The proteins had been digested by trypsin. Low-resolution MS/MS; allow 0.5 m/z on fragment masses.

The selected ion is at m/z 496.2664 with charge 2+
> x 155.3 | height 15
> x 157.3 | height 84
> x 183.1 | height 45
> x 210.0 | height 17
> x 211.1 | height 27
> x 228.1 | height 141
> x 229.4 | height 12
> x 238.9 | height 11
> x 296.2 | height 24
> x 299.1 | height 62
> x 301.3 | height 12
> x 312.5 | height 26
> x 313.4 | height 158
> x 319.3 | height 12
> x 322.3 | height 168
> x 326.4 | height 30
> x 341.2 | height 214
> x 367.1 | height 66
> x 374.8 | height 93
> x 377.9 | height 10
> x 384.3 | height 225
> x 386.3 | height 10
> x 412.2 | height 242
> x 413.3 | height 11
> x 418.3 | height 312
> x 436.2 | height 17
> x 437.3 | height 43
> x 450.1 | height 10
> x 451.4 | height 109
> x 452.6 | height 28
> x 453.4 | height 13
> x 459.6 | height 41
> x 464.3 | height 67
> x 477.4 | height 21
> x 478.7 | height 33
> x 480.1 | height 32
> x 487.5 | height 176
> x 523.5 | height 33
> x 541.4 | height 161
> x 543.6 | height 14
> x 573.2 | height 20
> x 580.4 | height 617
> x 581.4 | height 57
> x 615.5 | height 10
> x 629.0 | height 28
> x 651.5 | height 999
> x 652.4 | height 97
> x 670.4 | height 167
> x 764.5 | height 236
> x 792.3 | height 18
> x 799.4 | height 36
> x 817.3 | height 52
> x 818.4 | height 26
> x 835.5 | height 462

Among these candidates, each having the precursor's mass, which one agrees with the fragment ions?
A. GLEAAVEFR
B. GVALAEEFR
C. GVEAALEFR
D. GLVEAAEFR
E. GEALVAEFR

Option B.

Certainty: 0.99
What each peak is: 157.3: b2; 228.1: b3; 322.3: y2; 326.4: y5++; 341.2: b4; 384.3: a5; 412.2: b5; 413.3: b5 13C; 418.3: y7++; 451.4: y3; 487.5: precursor-H2O++; 523.5: b6-H2O; 541.4: b6; 580.4: y4; 581.4: y4 13C; 651.5: y5; 670.4: b7; 764.5: y6; 799.4: b8-H2O; 835.5: y7